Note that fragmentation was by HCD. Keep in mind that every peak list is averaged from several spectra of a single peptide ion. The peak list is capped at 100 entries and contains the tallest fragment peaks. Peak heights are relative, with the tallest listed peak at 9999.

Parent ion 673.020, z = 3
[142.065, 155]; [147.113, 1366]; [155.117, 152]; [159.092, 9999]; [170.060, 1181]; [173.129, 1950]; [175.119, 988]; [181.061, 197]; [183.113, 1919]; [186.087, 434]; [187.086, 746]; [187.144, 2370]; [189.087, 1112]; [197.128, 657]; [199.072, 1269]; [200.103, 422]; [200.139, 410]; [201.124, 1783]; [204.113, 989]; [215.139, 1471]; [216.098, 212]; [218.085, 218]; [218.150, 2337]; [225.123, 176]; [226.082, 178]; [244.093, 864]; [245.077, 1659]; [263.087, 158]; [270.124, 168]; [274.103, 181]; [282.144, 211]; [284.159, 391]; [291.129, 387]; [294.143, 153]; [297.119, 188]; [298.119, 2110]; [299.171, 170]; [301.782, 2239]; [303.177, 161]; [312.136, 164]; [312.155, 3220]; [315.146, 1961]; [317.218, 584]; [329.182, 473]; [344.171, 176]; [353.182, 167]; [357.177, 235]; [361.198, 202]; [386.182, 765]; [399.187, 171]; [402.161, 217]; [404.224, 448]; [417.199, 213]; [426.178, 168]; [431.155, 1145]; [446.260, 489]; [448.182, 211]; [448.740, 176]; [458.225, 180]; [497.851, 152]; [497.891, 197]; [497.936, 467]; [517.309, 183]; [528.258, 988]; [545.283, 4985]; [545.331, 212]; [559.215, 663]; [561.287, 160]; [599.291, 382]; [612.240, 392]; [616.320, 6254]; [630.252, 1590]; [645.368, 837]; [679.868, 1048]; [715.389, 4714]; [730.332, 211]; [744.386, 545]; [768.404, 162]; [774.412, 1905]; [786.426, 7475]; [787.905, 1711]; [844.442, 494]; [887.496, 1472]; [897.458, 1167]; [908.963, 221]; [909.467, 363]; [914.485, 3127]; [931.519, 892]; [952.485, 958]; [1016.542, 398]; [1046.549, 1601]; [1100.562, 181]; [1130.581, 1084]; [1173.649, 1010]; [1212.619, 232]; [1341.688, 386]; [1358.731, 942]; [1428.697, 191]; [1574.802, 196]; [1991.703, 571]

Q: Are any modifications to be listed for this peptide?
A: Yes, the following: methylation on I9.

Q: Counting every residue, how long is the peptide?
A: Residue count: 18.

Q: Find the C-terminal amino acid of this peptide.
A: The residue is lysine (K).

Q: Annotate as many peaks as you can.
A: {"147.11": "y1+", "218.15": "y2+", "317.22": "y3+", "446.26": "y4+", "561.29": "y5+", "931.52": "y8+", "1046.55": "y9+", "1173.65": "y10+", "1358.73": "y12+", "679.87": "y12++", "744.39": "y13++", "1574.80": "y14+", "787.91": "y14++", "844.44": "y15++", "908.96": "y16++", "952.49": "y17++", "201.12": "b2+", "200.14": "y2-H2O+", "183.11": "b2-H2O+", "312.16": "b3-H2O+", "173.13": "a2+", "274.10": "internal-SEG", "402.16": "internal-SEGQ", "417.20": "internal-SELS", "909.47": "y16++ isotope"}

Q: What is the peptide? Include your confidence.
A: ISELSEGQI[+14.0157]DTLRDEVAK 0.99